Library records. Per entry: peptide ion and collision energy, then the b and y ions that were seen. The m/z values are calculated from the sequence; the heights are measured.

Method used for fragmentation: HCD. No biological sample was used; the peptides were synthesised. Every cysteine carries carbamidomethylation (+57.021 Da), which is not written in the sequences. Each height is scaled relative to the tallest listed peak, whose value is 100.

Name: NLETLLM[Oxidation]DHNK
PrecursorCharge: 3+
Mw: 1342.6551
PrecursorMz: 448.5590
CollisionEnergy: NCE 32
mz: [147.113,228.134,261.156,387.184,398.215,443.726,494.250,513.242,558.771,615.313,660.277,773.361,886.445]
height: [77.2,46.2,52.3,77.2,64.7,32.2,36.1,32.6,10.1,26.0,77.1,100.0,29.5]
assignment: ["y1","b2","y2","y6 2+","y3","y7 2+","y8 2+","y4","y9 2+","y10 2+","y5","y6","y7"]

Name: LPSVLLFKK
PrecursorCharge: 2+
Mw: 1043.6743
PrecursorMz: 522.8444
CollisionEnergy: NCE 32
mz: [147.113,211.144,275.208,298.176,324.726,397.245,417.776,422.276,466.302,510.329,535.360,623.413,648.444,747.513,770.481,834.545,898.576,931.598]
height: [8.2,7.8,4.6,2.6,0.4,5.8,2.5,6.4,100.0,4.9,7.0,1.1,12.3,8.4,0.7,30.3,0.3,15.5]
assignment: ["y1","b2","y2","b3","y5 2+","b4","y7 2+","y3","y8 2+","b5","y4","b6","y5","y6","b7","y7","b8","y8"]

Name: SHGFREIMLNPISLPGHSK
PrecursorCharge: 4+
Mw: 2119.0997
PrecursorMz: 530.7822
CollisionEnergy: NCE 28
mz: [147.113,225.098,234.145,263.143,280.164,282.120,319.685,357.670,363.201,371.204,395.866,414.212,428.217,428.225,468.269,479.732,494.922,525.278,536.274,585.289,593.295,638.362,641.822,698.364,725.394,741.880,827.416,838.478,958.456,1071.540,1185.583]
height: [0.7,4.9,1.1,6.6,4.1,0.2,1.1,0.2,0.3,2.2,1.3,2.1,2.6,2.6,1.4,11.2,3.6,36.4,18.3,1.1,100.0,3.8,4.5,1.1,45.7,2.0,1.7,0.7,1.8,2.4,3.3]
assignment: ["y1","b2","y2","y5 2+","y8 3+","b3","y6 2+","b6 2+","y7 2+","y3","b10 3+","b7 2+","b11 3+","y4","y9 2+","b8 2+","b13 3+","y5","b9 2+","b5","b10 2+","y6","b11 2+","b12 2+","y7","b13 2+","b7","y8","b8","b9","b10"]

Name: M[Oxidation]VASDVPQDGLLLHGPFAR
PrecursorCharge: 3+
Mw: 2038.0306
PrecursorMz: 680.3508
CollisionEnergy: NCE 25
mz: [175.119,247.111,318.148,342.682,405.180,490.277,520.207,540.819,547.299,598.333,619.276,684.358,710.888,746.877,760.423,797.442,817.936,861.452,896.971,946.505,1080.631,1195.658,1420.770]
height: [1.1,22.5,15.7,3.2,1.4,1.0,4.5,1.6,8.9,4.3,7.3,10.8,100.0,1.5,20.3,1.9,13.5,47.4,90.1,5.2,4.2,1.8,6.2]
assignment: ["y1","b2","b3","y6 2+","b4","y4","b5","y10 2+","y5","y11 2+","b6","y6","y13 2+","b14 2+","y14 2+","y7","y15 2+","y16 2+","y17 2+","y18 2+","y10","y11","y13"]